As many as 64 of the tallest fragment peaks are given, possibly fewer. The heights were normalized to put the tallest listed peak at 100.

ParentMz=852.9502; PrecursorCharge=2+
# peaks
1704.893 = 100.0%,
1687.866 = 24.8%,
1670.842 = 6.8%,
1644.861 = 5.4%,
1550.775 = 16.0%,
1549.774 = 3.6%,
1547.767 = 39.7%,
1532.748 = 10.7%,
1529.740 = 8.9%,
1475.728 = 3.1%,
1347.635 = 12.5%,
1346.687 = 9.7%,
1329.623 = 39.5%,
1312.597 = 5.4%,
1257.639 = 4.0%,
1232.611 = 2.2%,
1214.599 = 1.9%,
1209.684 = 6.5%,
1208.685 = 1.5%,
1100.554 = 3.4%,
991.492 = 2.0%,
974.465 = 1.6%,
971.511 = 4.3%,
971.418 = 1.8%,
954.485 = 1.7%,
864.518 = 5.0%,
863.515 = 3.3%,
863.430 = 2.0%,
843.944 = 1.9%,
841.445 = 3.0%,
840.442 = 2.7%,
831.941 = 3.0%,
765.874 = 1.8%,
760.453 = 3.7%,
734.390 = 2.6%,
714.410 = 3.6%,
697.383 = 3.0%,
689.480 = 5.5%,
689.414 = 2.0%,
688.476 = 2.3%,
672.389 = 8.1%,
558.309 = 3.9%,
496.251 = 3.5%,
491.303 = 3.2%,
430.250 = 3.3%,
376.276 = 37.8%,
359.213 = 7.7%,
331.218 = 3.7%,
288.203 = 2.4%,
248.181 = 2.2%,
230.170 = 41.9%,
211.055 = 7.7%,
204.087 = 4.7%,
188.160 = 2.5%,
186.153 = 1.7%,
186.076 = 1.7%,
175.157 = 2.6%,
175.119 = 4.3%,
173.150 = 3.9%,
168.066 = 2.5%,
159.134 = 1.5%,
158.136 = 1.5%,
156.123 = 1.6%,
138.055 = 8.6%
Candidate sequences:
1. (tmt)-EAQRQEENDK(tmt) (very high)
Precursor error: +0.8 ppm
Matched intensity: 56%
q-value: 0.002
Neutral mass: 1703.886 Da
Peak assignments: 230.17 -> whole tag, 331.22 -> a1+, 359.21 -> b1+, 376.28 -> y1+, 430.25 -> b2+, 491.30 -> y2+, 496.25 -> y6++, 558.31 -> b3+, 697.38 -> b4-NH3+, 714.41 -> b4+, 734.39 -> y4+, 843.94 -> precursor-H2O++, 863.43 -> y5+, 954.49 -> b6-NH3+, 971.51 -> b6+, 974.47 -> y6-NH3+, 991.49 -> y6+, 1100.55 -> b7+, 1214.60 -> b8+, 1257.64 -> y8-H2O+, 1312.60 -> b9-NH3+, 1329.62 -> b9+, 1346.69 -> y9+, 1704.89 -> precursor+

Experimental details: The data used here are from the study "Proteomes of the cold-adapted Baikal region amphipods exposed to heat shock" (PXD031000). Experimental condition: organism: Eulimnogammarus verrucosus; material: whole body; mixed conditions: heat shock (24.6 °C, 24 h), control 6 °C before and after exposition, pooled reference. The proteins underwent trypsin digestion. The instrument was Q Exactive. The software merged each recognised isotope cluster into one peak at charge 1.